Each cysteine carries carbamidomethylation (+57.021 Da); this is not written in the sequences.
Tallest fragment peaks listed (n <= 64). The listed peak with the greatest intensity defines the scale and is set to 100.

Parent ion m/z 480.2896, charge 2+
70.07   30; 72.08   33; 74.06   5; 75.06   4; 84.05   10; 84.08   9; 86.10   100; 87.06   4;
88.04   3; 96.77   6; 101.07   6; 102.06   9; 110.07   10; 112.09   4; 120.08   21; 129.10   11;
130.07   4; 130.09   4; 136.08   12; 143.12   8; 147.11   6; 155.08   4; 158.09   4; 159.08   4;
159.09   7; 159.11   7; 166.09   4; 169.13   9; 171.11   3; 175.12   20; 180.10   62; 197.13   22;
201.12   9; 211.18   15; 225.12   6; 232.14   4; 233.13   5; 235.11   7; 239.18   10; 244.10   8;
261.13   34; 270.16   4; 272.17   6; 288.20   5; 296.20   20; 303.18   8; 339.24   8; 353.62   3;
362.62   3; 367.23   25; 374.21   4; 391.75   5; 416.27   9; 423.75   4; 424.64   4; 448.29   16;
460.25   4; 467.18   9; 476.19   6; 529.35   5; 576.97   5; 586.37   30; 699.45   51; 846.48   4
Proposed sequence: LM[+15.9949]LGLLAGR
Confidence in the match: firm, 99%
Competing matches: none close
Modifications: oxidation on M2
Calculated monoisotopic mass: 958.5634 Da
Error: +1.3 ppm
Share of listed intensity explained: 45%
Bond coverage: 8 of 8
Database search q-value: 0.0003
Fragment annotation: 86.10 -> immonium L/I, 112.09 -> immonium R-NH3, 158.09 -> y1-NH3, 175.12 -> y1, 197.13 -> b2-CH4SO, 232.14 -> y2, 233.13 -> a2, 261.13 -> b2, 303.18 -> y3, 367.23 -> b4-CH4SO, 374.21 -> b3, 391.75 -> y8-CH4SO(2+), 416.27 -> y4, 423.75 -> y8(2+), 448.29 -> prec-CH4SO(2+), 529.35 -> y5, 586.37 -> y6, 699.45 -> y7, 846.48 -> y8

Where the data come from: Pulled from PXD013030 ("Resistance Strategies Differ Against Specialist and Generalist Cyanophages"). The sample: organism: Synechococcus; treatment: cyanophage infection. Digested with trypsin. Acquired on Q Exactive with HCD.